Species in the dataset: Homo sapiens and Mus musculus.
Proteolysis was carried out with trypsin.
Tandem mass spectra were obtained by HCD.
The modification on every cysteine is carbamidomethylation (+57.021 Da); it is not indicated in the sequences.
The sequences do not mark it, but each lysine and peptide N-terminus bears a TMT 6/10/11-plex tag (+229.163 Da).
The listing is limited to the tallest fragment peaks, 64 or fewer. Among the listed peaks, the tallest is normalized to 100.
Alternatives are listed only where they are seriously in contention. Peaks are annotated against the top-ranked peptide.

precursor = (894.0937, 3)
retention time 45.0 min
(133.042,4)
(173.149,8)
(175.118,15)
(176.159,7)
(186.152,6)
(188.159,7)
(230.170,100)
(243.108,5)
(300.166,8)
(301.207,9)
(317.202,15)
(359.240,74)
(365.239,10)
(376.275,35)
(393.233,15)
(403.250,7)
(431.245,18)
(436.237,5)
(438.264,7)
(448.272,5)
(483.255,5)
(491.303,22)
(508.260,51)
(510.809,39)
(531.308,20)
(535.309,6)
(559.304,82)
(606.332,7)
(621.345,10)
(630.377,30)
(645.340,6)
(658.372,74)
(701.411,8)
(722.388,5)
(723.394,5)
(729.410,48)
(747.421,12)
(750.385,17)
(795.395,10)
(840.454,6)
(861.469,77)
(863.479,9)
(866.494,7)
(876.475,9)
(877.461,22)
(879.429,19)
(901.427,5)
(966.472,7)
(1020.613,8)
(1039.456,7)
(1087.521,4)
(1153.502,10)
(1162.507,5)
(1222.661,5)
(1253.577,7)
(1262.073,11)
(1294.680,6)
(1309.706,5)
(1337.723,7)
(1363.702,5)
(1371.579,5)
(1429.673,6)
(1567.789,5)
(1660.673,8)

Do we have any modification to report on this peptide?
No, nothing to report.

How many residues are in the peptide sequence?
17 amino acid residues.

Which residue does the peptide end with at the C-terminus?
K = lysine.

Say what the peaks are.
230.170 is cleaved tag; 508.260 is b2; 510.809 is y5++; 376.275 is y1; 491.303 is y2; 879.429 is b5; 750.385 is b4; 393.233 is b1; 621.345 is b3; 365.239 is a1; 1020.613 is y5; 1660.673 is b12; 606.332 is y3; 1039.456 is b6; 645.340 is int DGKD; 1222.661 is y7; 1309.706 is y8; 901.427 is y12++; 1363.702 is y9-NH3; 722.388 is a4; 1371.579 is b9; 133.042 is C(cam) immonium

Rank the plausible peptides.
- YDLEECTCASSDGKDDK (0.99)

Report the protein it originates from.
Disintegrin and metalloproteinase domain-containing protein 10 (Adam10, O35598, Mus musculus), residues 576 to 592.

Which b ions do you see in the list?
b1, b2, b3, b4, b5, b6, b9 and b12.